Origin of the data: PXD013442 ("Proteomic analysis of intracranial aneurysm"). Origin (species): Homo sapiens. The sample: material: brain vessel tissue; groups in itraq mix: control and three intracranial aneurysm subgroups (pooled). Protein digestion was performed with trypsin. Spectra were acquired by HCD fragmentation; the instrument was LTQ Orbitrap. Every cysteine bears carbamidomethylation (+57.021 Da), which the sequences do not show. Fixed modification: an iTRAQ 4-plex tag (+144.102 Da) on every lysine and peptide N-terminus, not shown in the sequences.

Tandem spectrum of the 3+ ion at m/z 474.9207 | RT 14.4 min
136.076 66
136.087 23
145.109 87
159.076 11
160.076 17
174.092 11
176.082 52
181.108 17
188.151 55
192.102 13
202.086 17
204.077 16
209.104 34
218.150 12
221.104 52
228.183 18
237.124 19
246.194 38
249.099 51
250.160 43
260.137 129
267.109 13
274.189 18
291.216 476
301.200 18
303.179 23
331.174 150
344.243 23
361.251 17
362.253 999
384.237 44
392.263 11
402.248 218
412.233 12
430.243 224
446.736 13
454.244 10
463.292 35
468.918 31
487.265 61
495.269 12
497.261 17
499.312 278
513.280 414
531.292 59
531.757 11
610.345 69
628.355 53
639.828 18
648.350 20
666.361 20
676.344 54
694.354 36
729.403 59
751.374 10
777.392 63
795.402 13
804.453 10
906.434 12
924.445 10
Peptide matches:
1. DAVTYTEHAK | very strong, 99%
Modified residues: only the fixed ones; Chemical formula: C57[13C]6H99N15[15N]2O20; Monoisotopic mass: 1421.7394 Da; Precursor mass error: +0.6 ppm; Backbone bonds with an ion: 9 of 9; Protein match: Histone H4 (H4C1, P62805); Location: 69-78; Observed mass: 1421.740 Da; Stretches of unproven order: none
Peaks accounted for: y1 at 291.216, y2 at 362.253, y3 at 499.312, y3 2+ at 250.160, y4 at 628.355, y5 at 729.403, y6 2+ at 446.736, y7 2+ at 497.261, b1 at 260.137, b2 at 331.174, b3 at 430.243, b4 at 531.292, b5 at 694.354, b6 at 795.402, b7 at 924.445, y1-NH3 at 274.189, y2-H2O at 344.243, y4-H2O at 610.345, b3-H2O at 412.233, b4-H2O at 513.280, b5-H2O at 676.344, b6-H2O at 777.392, b7-H2O at 906.434, a2 at 303.179, a3 at 402.248, a5 at 666.361, precursor-H2O 3+ at 468.918, int. HA-CO at 181.108, int. HA at 209.104, int. EH-H2O at 249.099, int. EH at 267.109, immonium Y at 136.076, tag ion at 145.109